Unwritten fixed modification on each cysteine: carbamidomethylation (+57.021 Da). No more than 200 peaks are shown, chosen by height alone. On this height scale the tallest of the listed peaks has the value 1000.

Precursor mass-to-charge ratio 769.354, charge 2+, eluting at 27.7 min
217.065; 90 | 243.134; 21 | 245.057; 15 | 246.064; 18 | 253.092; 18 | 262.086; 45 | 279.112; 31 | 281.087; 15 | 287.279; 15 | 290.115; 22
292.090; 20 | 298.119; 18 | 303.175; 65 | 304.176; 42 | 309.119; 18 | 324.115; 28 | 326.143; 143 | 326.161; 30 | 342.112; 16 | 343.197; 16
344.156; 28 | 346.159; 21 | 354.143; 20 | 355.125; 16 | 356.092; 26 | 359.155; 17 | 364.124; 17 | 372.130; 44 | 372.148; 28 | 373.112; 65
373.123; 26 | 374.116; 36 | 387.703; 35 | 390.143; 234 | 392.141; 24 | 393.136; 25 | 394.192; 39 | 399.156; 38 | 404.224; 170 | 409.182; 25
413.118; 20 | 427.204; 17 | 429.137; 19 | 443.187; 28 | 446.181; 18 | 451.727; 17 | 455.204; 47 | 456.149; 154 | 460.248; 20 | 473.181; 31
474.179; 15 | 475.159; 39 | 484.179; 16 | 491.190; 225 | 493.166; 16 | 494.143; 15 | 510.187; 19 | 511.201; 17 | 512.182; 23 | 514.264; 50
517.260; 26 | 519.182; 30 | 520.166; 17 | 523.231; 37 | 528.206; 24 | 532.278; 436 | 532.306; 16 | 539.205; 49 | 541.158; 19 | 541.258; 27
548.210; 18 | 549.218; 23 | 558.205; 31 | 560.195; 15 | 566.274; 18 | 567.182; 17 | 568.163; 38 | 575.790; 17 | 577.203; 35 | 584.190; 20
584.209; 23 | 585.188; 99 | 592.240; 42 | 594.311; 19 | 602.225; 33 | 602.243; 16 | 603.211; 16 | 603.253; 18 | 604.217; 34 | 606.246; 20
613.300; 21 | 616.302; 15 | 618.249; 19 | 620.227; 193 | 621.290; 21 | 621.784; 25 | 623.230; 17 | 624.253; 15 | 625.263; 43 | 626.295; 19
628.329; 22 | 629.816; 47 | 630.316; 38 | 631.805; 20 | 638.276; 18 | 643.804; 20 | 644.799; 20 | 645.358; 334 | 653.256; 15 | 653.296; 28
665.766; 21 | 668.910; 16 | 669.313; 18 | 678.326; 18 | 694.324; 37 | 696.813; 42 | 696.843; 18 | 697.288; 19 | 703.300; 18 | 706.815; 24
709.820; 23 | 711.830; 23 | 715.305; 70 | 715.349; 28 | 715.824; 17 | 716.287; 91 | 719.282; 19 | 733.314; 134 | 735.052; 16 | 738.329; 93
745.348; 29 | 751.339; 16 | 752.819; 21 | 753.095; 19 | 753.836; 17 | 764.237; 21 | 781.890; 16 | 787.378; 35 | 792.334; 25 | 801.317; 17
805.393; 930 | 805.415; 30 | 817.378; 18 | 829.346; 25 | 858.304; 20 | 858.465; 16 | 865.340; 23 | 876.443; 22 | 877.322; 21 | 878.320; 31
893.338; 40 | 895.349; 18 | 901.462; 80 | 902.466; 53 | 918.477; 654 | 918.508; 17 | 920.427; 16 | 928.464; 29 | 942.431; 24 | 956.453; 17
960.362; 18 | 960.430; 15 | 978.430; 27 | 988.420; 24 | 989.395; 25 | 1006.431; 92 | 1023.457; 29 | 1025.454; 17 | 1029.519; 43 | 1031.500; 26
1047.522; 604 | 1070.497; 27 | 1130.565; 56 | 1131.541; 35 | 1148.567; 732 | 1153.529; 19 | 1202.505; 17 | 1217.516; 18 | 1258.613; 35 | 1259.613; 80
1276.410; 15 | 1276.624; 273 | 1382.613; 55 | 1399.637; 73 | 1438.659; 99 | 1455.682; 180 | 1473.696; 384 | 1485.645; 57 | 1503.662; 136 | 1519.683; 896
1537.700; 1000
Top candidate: M[+15.9949]NQTELCLQTQR, 0.99
Modifications: oxidation on M1
Formula: C60H104N20O23S2
Monoisotopic mass: 1536.7025 Da
Explained intensity: 60%
Bonds covered: 9 of 11
From protein: NLR family pyrin domain containing 8 (NLRP8, E1BL33)
Location: 110-121
Taxon: Bos taurus
Neutral mass: 1536.693 Da
Assignments:
- 243.134: internal EL
- 245.057: b2-NH3
- 262.086: b2
- 303.175: y2
- 326.143: b3-CH4SO
- 343.197: internal LQT
- 344.156: internal NQT
- 359.155: internal QTE
- 372.130: b3-H2O
- 373.112: b3-NH3
- 374.116: b3-NH3 M+1
- 390.143: b3
- 394.192: y6-H2O 2+
- 404.224: y3
- 473.181: b4-H2O
- 491.190: b4
- 514.264: y4-H2O
- 532.278: y4
- 566.274: y9-NH3 2+
- 592.240: a5
- 602.225: b5-H2O
- 603.211: b5-NH3
- 620.227: b5
- 628.329: y5-NH3
- 629.816: y10-H2O 2+
- 630.316: y10-H2O 2+ M+1
- 645.358: y5
- 669.313: b6-CH4SO
- 715.305: b6-H2O
- 716.287: b6-NH3
- 733.314: b6
- 787.378: y6-H2O
- 805.393: y6
- 829.346: b7-CH4SO
- 893.338: b7
- 901.462: y7-NH3
- 902.466: y7-NH3 M+1
- 918.477: y7
- 942.431: b8-CH4SO
- 978.430: a8
- 988.420: b8-H2O
- 989.395: b8-NH3
- 1006.431: b8
- 1029.519: y8-H2O
- 1047.522: y8
- 1130.565: y9-H2O
- 1131.541: y9-NH3
- 1148.567: y9
- 1217.516: b10-H2O
- 1258.613: y10-H2O
- 1259.613: y10-NH3
- 1276.624: y10
- 1537.700: parent

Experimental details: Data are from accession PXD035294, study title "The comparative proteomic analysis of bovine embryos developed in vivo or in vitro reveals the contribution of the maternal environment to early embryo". The sample was taken from Bos taurus. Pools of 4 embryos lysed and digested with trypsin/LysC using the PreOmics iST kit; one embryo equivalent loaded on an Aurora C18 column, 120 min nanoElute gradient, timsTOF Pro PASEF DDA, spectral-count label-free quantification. The sample: material: pool of 4 embryos; time: 8-12 cell stage. The protease used was trypsin. Which instrument? timsTOF.